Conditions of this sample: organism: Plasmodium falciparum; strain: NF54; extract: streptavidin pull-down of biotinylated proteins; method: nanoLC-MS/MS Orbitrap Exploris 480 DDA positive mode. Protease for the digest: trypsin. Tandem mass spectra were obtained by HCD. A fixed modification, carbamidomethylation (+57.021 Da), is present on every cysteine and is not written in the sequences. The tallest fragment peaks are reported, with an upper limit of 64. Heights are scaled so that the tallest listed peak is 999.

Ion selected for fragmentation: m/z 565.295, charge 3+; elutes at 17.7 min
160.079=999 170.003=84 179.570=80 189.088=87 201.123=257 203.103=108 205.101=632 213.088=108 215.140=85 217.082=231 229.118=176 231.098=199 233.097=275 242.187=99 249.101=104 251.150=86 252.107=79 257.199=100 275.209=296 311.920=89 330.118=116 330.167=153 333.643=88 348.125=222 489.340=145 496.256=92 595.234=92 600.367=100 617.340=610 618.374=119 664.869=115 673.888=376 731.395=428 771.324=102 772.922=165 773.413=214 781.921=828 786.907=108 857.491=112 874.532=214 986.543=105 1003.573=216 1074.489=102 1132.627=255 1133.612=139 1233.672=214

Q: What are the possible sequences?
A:
1. MTDLTEEQKETLKK: 99%

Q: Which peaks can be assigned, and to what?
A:
189.09: internal TD-CO
201.12: internal DL-CO
203.10: internal TE-CO
205.10: a2
213.09: internal TE-H2O
215.14: internal LT
217.08: internal TD
229.12: internal DL
231.10: internal TE
233.10: b2
242.19: internal LK
257.20: y2-H2O
275.21: y2
330.12: b3-H2O
330.17: internal TDL
348.13: b3
489.34: y4
600.37: y5-H2O
617.34: y10++
664.87: y11-H2O++
673.89: y11++
731.40: y12++
772.92: y13-H2O++
773.41: y13-NH3++
781.92: y13++
874.53: y7
986.54: y8-NH3
1003.57: y8
1132.63: y9
1233.67: y10

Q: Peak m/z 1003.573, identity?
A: Ion y8 is the peak at m/z 1003.573: the last 8 residues (EQKETLKK), charge 1+.

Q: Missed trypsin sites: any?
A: After K9 and K13; 2 in total.

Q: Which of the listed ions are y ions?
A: y2, y4, y7, y8, y9, y10, y11, y12 and y13.

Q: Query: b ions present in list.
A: b2 and b3.